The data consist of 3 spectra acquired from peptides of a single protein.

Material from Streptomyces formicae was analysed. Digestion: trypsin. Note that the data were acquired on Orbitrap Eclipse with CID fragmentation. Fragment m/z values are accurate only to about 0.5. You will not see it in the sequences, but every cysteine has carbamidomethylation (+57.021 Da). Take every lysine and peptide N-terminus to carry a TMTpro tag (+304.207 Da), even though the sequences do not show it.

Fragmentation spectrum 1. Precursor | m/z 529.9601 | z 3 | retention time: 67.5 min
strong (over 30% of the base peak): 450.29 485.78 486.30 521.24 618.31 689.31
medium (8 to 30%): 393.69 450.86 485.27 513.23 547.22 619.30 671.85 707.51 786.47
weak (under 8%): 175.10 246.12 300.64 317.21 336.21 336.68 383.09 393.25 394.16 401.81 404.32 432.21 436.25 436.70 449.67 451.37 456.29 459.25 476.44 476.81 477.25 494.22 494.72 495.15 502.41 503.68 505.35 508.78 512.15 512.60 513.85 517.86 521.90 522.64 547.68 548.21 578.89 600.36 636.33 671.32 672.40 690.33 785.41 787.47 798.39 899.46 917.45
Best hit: VPVADLAADDAAR (confidence 0.99)
Peak labels: 175.10 -> y1, 246.12 -> y2, 317.21 -> y3, 393.69 -> b5++ or y8-NH3++, 401.81 -> y8++, 404.32 -> b1, 432.21 -> y4, 450.29 -> b6++, 459.25 -> y9++, 476.81 -> b7-H2O++, 485.78 -> b7++, 494.72 -> y10++, 521.24 -> b8++, 547.22 -> y5, 600.36 -> b3, 618.31 -> y6, 619.30 -> y6 isotope, 636.33 -> b10++, 671.85 -> b11++, 689.31 -> y7, 690.33 -> y7 isotope, 707.51 -> b12++, 786.47 -> b5, 787.47 -> b5 isotope, 917.45 -> y9

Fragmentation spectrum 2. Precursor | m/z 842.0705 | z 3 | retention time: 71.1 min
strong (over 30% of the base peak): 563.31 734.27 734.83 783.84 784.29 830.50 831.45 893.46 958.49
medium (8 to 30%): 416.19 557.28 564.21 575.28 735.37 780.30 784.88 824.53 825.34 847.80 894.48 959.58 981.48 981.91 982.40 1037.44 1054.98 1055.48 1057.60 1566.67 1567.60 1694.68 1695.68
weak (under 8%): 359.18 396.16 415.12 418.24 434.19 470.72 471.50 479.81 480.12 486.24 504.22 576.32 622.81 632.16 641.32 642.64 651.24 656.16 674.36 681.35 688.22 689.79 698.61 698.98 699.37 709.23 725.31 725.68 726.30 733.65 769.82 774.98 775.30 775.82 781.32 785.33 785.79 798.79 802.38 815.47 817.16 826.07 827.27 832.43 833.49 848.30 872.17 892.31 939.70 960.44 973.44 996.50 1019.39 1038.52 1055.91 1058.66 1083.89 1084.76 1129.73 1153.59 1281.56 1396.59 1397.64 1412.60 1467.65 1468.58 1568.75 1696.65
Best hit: EDCALGSDEDAVQPGIFGPSR (confidence 0.99)
Peak labels: 359.18 -> y3, 416.19 -> y4, 434.19 -> b1, 563.31 -> y5, 564.21 -> y5 isotope, 681.35 -> a3, 709.23 -> b3, 734.27 -> b11++, 780.30 -> b4, 781.32 -> b4 isotope, 783.84 -> b12++, 830.50 -> y8, 831.45 -> y8 isotope, 847.80 -> b13++, 893.46 -> b5, 894.48 -> b5 isotope, 958.49 -> y9, 959.58 -> y9 isotope, 981.91 -> b16++, 1037.44 -> b7, 1038.52 -> b7 isotope, 1055.48 -> b17++, 1057.60 -> y10, 1058.66 -> y10 isotope, 1281.56 -> b9, 1396.59 -> b10, 1467.65 -> b11, 1468.58 -> b11 isotope, 1566.67 -> b12, 1694.68 -> b13

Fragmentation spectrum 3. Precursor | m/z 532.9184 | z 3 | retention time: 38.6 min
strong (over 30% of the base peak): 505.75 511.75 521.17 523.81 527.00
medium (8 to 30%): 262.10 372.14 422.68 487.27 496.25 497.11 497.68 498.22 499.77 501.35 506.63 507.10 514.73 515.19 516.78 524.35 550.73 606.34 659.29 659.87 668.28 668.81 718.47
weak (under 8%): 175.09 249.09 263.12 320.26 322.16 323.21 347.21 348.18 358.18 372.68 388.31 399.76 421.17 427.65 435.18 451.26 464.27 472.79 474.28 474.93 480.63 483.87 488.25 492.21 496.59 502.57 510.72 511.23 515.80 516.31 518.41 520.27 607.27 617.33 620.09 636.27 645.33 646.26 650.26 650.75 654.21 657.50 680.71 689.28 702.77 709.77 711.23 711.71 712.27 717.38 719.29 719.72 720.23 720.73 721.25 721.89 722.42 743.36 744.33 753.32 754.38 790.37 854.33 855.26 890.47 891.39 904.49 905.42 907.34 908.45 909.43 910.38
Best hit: WDHTM[+15.9949]NTESR (confidence 0.99)
Peak labels: 175.09 -> y1, 262.10 -> y2, 372.14 -> b3++, 422.68 -> b4++, 487.27 -> b5-H2O++ or y8-H2O++, 492.21 -> y4, 496.25 -> y8++ or b5++, 527.00 -> p-H2O+++, 606.34 -> y5 or b2, 659.29 -> b8-H2O++, 668.28 -> b8++, 743.36 -> b3, 744.33 -> b3 isotope, 753.32 -> y6, 754.38 -> y6 isotope, 854.33 -> y7, 855.26 -> y7 isotope

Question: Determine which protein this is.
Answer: Penicillin amidase (KY5_7669c, A0A291QME1).

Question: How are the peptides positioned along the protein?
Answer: EDCALGSDEDAVQPGIFGPSR (473-493), VPVADLAADDAAR (567-579), WDHTMNTESR (609-618).

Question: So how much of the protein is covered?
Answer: 44 of 800 residues; coverage 6%.